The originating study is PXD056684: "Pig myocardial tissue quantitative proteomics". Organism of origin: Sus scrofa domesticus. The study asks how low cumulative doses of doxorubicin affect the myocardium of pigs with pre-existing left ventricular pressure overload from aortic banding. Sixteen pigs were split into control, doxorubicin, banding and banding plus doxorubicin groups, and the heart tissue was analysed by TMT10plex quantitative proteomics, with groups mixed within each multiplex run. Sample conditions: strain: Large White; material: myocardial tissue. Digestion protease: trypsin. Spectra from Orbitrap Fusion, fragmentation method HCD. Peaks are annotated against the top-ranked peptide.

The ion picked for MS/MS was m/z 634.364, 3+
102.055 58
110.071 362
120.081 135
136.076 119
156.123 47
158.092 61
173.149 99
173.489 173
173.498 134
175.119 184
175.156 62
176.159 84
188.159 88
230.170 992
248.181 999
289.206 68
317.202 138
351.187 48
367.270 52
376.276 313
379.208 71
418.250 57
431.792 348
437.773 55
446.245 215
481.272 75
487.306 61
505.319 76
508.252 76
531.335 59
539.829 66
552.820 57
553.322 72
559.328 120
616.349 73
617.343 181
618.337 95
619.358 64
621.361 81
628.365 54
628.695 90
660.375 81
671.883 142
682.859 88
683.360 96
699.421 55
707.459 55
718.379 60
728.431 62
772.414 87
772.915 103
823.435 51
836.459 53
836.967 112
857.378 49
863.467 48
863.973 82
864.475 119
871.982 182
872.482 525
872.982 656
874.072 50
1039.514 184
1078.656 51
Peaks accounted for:
y(1) 376.276
y(2)++ 367.270
y(3)++ 431.792
y(5) 1078.656
y(5)++ 539.829
y(6)++ 621.361
y(7)++ 671.883
y(8)++ 728.431
b(1) 317.202
b(2) 446.245
b(3) 559.328
b(4) 660.375
b(5) 823.435
b(7) 1039.514
a(1) 289.206
a(2) 418.250
a(3) 531.335
prec-H2O+++ 628.365
prec-NH3+++ 628.695
imm(E) 102.055
imm(Y) 136.076
cleaved tag 230.170
Likeliest peptide: (+229.16)-SEITYTDEK(+229.16)K(+229.16) [99%]
Modified residues: a TMT 6/10/11-plex tag on the N-terminus, a TMT 6/10/11-plex tag on K9 and a TMT 6/10/11-plex tag on K10
Calculated monoisotopic mass: 1900.0762 Da
Intensity explained: 37%
Cleavages seen: 8 of 9
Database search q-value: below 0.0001
Neutral mass: 1900.070 Da
Order taken from the database: T6-D7